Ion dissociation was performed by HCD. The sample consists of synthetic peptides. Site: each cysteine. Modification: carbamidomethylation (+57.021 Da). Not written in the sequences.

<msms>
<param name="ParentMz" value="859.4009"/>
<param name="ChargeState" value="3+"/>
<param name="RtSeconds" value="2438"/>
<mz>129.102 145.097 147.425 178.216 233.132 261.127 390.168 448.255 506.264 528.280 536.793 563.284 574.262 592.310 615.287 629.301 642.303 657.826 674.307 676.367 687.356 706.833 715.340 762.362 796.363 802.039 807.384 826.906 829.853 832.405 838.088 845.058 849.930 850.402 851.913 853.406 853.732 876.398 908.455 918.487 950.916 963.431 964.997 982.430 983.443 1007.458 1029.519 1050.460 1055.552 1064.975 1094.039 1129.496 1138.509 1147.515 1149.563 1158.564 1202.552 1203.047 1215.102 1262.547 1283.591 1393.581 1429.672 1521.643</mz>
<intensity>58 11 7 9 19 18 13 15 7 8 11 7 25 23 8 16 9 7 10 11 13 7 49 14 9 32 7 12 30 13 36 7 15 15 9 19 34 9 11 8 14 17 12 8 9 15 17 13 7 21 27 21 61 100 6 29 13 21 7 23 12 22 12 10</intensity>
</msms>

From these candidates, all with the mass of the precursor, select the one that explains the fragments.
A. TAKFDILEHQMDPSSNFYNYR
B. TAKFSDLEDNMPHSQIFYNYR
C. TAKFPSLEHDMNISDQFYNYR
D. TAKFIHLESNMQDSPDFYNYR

A
b and y ion matches: 27 for A, 7 for B, 8 for C and 7 for D.

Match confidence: confident, 99%
Ion assignments: 1147.52 y9, 1138.51 y18(2+), 715.34 b12(2+), 802.04 y19(3+), 829.85 y13(2+), 574.26 y9(2+), 1262.55 y10, 592.31 b10(2+), 1393.58 y11, 1203.05 y19(2+) iso1, 1064.98 y17(2+), 1129.50 y9-H2O, 963.43 y7, 448.26 b4, 1007.46 y16(2+), 762.36 y5, 950.92 y15(2+), 1202.55 y19(2+), 1050.46 y8, 1429.67 b12, 145.10 a2, 676.37 b6, 1521.64 y12, 876.40 y6, 615.29 y4, 528.28 b9(2+), 918.49 b8, 1055.55 b9, 657.83 b11(2+), 563.28 b5, 807.38 b14(2+), 706.83 b12-NH3(2+)